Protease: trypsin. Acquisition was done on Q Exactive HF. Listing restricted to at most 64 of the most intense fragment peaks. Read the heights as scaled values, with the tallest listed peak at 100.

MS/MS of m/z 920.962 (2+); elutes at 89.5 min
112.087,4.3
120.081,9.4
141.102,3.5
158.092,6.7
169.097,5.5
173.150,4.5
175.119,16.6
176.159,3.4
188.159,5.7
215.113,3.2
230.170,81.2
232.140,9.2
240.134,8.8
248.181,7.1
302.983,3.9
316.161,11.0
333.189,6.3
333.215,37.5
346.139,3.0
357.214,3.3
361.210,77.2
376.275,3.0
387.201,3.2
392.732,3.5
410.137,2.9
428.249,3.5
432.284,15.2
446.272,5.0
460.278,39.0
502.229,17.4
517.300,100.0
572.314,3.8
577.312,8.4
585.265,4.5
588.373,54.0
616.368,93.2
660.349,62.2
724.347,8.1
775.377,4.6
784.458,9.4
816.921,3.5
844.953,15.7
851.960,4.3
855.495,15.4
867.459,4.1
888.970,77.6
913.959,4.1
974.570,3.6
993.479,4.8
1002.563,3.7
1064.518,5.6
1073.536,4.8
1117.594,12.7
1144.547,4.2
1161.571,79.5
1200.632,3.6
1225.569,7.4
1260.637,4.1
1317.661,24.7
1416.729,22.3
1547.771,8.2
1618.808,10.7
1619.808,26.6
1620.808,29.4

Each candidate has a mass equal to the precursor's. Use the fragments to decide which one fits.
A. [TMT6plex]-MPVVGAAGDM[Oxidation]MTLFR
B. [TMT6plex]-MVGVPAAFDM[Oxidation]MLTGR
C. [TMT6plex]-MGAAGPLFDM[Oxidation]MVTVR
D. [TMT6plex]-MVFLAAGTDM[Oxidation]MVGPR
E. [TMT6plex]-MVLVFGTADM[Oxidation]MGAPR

Choice B, [TMT6plex]-MVGVPAAFDM[Oxidation]MLTGR. For the b and y ions, the match counts are 4 for A, 15 for B, 2 for C, 3 for D and 4 for E.

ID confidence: highly likely
Annotation:
112.087,R-NH3 immonium
120.081,F immonium
141.102,int PA-CO
158.092,y1-NH3
169.097,int PA
175.119,y1
215.113,y2-NH3
230.170,tag ion
232.140,y2
240.134,int PAA
316.161,y3-NH3
333.189,y3
333.215,a1
361.210,b1
387.201,int PAAF
410.137,int FDM[Oxidation]
432.284,a2
446.272,y4
460.278,b2
502.229,int PAAFD
517.300,b3
577.312,y5
588.373,a4
616.368,b4
660.349,y6-CH4SO
724.347,y6
775.377,y7-CH4SO
784.458,b6
855.495,b7
888.970,precursor-CH4SO(2+)
974.570,a8
993.479,y9-CH4SO
1002.563,b8
1064.518,y10-CH4SO
1117.594,b9
1161.571,y11-CH4SO
1200.632,b10-CH4SO
1225.569,y11
1260.637,y12-CH4SO
1317.661,y13-CH4SO
1416.729,y14-CH4SO